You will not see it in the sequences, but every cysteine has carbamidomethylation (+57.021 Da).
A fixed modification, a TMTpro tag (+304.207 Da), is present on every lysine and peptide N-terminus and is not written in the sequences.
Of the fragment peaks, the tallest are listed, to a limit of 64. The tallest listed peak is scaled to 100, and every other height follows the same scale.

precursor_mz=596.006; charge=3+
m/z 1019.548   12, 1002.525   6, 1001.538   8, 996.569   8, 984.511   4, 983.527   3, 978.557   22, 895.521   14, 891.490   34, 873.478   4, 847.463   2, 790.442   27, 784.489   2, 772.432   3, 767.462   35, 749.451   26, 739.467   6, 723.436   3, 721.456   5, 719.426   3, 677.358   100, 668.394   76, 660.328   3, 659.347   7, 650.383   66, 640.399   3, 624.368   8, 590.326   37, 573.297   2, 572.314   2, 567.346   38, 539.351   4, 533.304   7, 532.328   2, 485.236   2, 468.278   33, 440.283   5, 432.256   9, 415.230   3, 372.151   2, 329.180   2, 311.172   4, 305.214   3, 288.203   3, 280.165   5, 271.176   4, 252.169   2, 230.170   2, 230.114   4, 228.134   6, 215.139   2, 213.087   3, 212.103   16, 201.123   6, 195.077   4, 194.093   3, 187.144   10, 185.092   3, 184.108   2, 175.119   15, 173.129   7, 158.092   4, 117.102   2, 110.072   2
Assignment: YVTVQTISGTGSLR, confident
PTMs: only the fixed ones
Molecular formula: C72[13C]7H133N19[15N]2O25
Monoisotopic mass: 1784.9957 Da
Explained intensity: 91%
Source protein: Aspartate aminotransferase (GOT2, A0A9F2R7H5)
Position in protein: 120-133
Assignments: {"158.09": "y1-17", "173.13": "internal VT-28", "175.12": "y1", "187.14": "internal TI-28", "201.12": "internal VT", "212.10": "internal QT-18", "215.14": "internal TI", "228.13": "internal VQ", "230.11": "internal QT", "271.18": "y2-17", "288.20": "y2", "305.21": "intact tag", "311.17": "internal TVQ-18", "329.18": "internal TVQ", "415.23": "y4-17", "432.26": "y4", "440.28": "a1", "468.28": "b1", "533.30": "y5", "539.35": "a2", "567.35": "b2", "572.31": "y6-18", "573.30": "y6-17", "590.33": "y6", "640.40": "a3", "650.38": "b3-18", "659.35": "y7-18", "660.33": "y7-17", "668.39": "b3", "677.36": "y7", "739.47": "a4", "749.45": "b4-18", "767.46": "b4", "772.43": "y8-18", "790.44": "y8", "873.48": "y9-18", "891.49": "y9", "895.52": "b5", "978.56": "b6-18", "996.57": "b6", "1001.54": "y10-18", "1002.53": "y10-17", "1019.55": "y10"}

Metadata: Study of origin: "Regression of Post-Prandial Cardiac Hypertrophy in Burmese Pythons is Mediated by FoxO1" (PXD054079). Sample organism: Python bivittatus. Recorded for this sample: material: heart ventricle tissue; mixed: pooled feeding timepoints (TMT multiplex). Protein cleavage by trypsin. Measured on Q Exactive HF-X. Processing: isotope clusters collapsed and converted to charge 1; other peaks left as measured.